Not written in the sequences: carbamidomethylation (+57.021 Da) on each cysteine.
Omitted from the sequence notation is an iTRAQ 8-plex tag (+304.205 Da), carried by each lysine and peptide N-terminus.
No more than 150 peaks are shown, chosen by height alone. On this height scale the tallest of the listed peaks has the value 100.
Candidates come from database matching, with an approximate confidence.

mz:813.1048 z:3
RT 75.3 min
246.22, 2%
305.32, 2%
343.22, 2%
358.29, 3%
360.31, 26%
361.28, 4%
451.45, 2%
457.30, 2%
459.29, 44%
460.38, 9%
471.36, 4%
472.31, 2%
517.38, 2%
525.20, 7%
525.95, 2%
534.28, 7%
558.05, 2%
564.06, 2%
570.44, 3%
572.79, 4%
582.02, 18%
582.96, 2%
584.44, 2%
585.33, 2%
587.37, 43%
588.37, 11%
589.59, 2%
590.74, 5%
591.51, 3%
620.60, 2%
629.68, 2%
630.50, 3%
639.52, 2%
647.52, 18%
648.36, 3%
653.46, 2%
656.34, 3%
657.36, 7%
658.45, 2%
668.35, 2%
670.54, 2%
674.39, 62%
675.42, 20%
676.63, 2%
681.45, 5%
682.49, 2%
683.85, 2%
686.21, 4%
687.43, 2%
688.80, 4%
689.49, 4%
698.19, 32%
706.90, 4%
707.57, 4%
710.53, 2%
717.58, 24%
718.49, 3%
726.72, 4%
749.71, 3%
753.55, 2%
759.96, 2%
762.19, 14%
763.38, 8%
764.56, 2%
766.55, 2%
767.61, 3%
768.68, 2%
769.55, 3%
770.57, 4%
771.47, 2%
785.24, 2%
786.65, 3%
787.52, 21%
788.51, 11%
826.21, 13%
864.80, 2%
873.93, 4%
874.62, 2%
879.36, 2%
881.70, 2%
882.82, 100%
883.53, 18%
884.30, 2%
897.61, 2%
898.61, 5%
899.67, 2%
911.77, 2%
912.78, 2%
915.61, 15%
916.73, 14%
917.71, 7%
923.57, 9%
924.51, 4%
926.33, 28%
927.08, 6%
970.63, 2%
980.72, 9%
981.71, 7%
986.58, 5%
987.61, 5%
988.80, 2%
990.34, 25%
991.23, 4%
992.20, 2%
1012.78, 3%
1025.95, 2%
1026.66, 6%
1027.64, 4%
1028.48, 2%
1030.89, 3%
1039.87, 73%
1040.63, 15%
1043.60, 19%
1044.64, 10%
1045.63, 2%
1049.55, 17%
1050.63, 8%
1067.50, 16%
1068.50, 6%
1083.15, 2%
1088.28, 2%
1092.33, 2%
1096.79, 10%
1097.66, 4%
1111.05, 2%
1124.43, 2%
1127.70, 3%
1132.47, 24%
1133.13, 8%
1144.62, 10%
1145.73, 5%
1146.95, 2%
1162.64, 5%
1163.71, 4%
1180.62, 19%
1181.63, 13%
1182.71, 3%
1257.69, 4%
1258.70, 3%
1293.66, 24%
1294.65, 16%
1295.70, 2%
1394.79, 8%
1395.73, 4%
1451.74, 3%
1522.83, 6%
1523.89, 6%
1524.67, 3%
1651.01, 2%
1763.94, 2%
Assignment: GGDFLEGSIITGAQLSQVNAR
ID confidence: 99%
PTMs: only the fixed ones; Elemental formula: C98[13C]7H173N30[15N]O35; Mass error: +0.4 ppm; Cleavages seen: 16 of 20; Precursor neutral mass: 2436.293 Da; Order not fixed by the main ion series: G1-D3, L5-E6, G7-S8
Explained peaks: 246.22 (y(2)), 343.22 (y(3)-NH3), 360.31 (y(3)), 361.28 (y(3)+i), 459.29 (y(4)), 460.38 (y(4)+i), 534.28 (b(3)), 572.79 (y(11)^2), 587.37 (y(5)), 588.37 (y(5)+i), 647.52 (b(10)^2), 656.34 (y(6)-H2O), 657.36 (y(6)-NH3), 658.45 (y(6)-NH3+i), 674.39 (y(6)), 675.42 (y(6)+i), 681.45 (b(4)), 682.49 (b(4)+i), 698.19 (b(11)^2), 717.58 (b(12)-H2O^2), 762.19 (b(13)^2), 769.55 (y(7)-H2O), 787.52 (y(7)), 788.51 (y(7)+i), 826.21 (b(14)^2), 882.82 (b(15)^2), 897.61 (y(8)-H2O), 915.61 (y(8)), 923.57 (b(6)), 924.51 (b(6)+i), 926.33 (b(16)^2), 986.58 (y(9)), 990.34 (b(17)^2), 1039.87 (b(18)^2), 1043.60 (y(10)), 1044.64 (y(10)+i), 1049.55 (b(8)-H2O), 1050.63 (b(8)-H2O+i), 1067.50 (b(8)), 1068.50 (b(8)+i), 1096.79 (b(19)^2), 1132.47 (b(20)^2), 1144.62 (y(11)), 1145.73 (y(11)+i), 1162.64 (b(9)-H2O), 1163.71 (b(9)-H2O+i), 1180.62 (b(9)), 1181.63 (b(9)+i), 1257.69 (y(12)), 1258.70 (y(12)+i), 1293.66 (b(10)), 1294.65 (b(10)+i), 1394.79 (b(11)), 1395.73 (b(11)+i), 1451.74 (b(12)), 1522.83 (b(13)), 1523.89 (b(13)+i), 1651.01 (b(14)), 1763.94 (b(15))

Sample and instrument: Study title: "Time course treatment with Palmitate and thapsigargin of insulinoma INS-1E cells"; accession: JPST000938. The sample originates from Rattus rattus. Experimental condition: material: INS-1E insulinoma cells; strain: INS-1E. Digested with trypsin. The mass spectrometer used was LTQ Orbitrap Velos, with CID as the fragmentation method. Low-resolution MS/MS; allow 0.5 m/z on fragment masses.